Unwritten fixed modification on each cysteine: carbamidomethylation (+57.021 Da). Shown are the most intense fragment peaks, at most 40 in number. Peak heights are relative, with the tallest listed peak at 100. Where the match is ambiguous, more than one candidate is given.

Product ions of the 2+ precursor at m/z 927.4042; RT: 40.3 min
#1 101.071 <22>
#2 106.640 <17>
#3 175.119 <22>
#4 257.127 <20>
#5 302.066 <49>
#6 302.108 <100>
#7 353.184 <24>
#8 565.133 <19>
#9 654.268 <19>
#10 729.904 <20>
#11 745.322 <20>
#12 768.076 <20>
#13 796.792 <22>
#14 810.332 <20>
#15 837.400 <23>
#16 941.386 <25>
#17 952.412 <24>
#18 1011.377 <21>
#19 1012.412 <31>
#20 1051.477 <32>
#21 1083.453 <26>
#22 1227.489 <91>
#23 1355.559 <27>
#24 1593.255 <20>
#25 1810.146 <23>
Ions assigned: y1 (175.119), y7 (941.386), y8 (1012.412), y9 (1083.453), y11 (1227.489), y12 (1355.559), b3-H2O (353.184), Imm-Q (101.071)
Candidate: ELQQQGSAATEM[Oxidation]EMER
ID confidence: low, 60%
Alternatives: ELQQQGSAATEMEM[Oxidation]ER (very low, 30%)
The site of the modification is ambiguous.
Neutral mass: 1852.794 Da

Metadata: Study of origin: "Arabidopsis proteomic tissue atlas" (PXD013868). The analysed material came from Arabidopsis thaliana. The proteins underwent trypsin digestion. Precursors were fragmented using HCD; instrument: Q Exactive HF.